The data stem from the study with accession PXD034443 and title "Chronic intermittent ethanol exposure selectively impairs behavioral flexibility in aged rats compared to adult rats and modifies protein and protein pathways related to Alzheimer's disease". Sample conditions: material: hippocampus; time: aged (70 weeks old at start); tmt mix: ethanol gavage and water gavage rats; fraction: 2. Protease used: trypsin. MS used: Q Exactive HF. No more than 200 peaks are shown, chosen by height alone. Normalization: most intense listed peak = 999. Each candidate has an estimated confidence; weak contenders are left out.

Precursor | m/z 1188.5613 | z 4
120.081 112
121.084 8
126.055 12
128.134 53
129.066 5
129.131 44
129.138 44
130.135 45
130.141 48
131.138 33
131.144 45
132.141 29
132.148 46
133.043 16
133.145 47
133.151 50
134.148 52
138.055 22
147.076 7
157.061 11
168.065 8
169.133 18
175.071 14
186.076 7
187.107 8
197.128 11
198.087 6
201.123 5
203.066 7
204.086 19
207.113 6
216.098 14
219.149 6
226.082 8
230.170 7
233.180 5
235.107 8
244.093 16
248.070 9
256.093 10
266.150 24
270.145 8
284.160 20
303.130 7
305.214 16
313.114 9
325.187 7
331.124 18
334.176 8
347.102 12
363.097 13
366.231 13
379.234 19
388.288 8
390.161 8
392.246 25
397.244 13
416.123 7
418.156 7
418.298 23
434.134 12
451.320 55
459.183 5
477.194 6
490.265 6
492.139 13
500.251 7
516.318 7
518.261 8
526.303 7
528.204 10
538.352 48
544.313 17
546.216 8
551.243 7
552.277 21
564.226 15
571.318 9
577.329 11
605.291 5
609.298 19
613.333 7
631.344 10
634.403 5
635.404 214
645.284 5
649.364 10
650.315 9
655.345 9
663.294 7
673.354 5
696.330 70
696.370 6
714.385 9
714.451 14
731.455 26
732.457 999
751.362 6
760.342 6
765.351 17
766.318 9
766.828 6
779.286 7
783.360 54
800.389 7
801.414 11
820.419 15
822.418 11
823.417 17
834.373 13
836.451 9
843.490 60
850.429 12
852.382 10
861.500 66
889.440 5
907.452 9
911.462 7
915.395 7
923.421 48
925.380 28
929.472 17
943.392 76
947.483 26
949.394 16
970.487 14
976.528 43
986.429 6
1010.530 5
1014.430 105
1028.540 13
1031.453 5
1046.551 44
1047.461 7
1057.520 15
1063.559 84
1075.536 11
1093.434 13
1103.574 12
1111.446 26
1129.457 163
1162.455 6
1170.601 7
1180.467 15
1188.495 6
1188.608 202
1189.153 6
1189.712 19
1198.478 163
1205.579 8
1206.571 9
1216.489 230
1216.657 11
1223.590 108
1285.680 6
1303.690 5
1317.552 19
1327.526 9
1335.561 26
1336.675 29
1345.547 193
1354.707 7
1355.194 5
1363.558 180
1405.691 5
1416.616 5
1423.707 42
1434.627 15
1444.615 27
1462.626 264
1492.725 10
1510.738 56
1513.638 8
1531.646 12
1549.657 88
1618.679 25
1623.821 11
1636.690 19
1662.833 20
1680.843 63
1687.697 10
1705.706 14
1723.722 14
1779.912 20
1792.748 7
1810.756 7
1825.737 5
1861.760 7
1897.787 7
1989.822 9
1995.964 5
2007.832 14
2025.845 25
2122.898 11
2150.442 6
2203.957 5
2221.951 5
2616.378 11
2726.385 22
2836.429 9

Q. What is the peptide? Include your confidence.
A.
1. (tmtpro)-SC(cam)GSSC(cam)ADSFVSSSSSQPVSIFSTSQVGLSSLC(cam)SDEPPSK(tmtpro): 99%

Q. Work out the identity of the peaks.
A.
ion	m/z
F immonium	120.081
F immonium iso1	121.084
tag reporter	128.134
tag reporter	129.131
tag reporter	129.138
tag reporter	130.135
tag reporter	130.141
tag reporter	131.138
tag reporter	131.144
tag reporter	132.141
tag reporter	132.148
C(cam) immonium	133.043
tag reporter	133.145
tag reporter	133.151
tag reporter	134.148
SS-CO internal	147.076
SS-H2O internal	157.061
PV-CO internal	169.133
SS internal	175.071
VS internal	187.107
PV internal	197.128
SQ-H2O internal	198.087
SI internal	201.123
DS internal	203.066
SF-CO internal	207.113
SQ internal	216.098
SF internal	235.107
SC(cam) internal	248.070
PVS-H2O internal	266.150
PVS internal	284.160
SSQ internal	303.130
whole tag	305.214
QPV internal	325.187
SFV internal	334.176
C(cam)AD internal	347.102
C(cam)SD internal	363.097
SSSQ internal	390.161
b1	392.246
PVSI internal	397.244
SC(cam)AD internal	434.134
y1	451.320
C(cam)SDE internal	492.139
y2	538.352
PVSIF internal	544.313
b2	552.277
b3	609.298
PVSIFS internal	631.344
y3	635.404
b4	696.330
y4-H2O	714.451
y4	732.457
b5-H2O	765.351
b5	783.360
y5-H2O	843.490
y5	861.500
a6	915.395
b6-H2O	925.380
b6	943.392
y6	976.528
a7	986.429
b7	1014.430
y7	1063.559
b8-H2O	1111.446
b8	1129.457
a9	1188.495
b9-H2O	1198.478
y8-H2O	1205.579
y8-NH3	1206.571
b9	1216.489
y8	1223.590
a10	1335.561
y9	1336.675
b10-H2O	1345.547
b10	1363.558
y10-H2O	1405.691
y10	1423.707
a11	1434.627
b11-H2O	1444.615
b11	1462.626
y11-H2O	1492.725
y11	1510.738
b12-H2O	1531.646
b12	1549.657
b13-H2O	1618.679
y12	1623.821
b13	1636.690
y13-H2O	1662.833
y13	1680.843
b14-H2O	1705.706
b14	1723.722
y14	1779.912
b15-H2O	1792.748
b15	1810.756
b16	1897.787
b17-H2O	2007.832
b17	2025.845
b18	2122.898
b19-H2O	2203.957
b19	2221.951
y23	2726.385
y24-H2O	2836.429

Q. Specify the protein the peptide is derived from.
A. Reticulon (Rtn3, A0A8I6ASN6), residues 42 to 81.